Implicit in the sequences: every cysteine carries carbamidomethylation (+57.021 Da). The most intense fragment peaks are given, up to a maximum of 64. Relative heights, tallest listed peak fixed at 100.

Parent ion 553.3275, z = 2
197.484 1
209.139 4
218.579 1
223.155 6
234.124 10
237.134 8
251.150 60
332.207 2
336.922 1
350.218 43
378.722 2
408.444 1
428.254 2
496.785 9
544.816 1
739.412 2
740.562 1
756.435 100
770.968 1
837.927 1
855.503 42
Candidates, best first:
1. HLKNLLPDR [60%]
Fragment ions:
mz,ion
223.155,a2
251.150,b2
428.254,y7^2+
544.816,precursor-17^2+
855.503,y7

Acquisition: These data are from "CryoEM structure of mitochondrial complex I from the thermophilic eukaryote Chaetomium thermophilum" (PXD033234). Species sampled: Thermochaetoides thermophila. Conditions of this sample: material: purified mitochondrial complex I. For digestion, trypsin was used. Mass spectrometer: Orbitrap Fusion Lumos. Fragmentation method: HCD.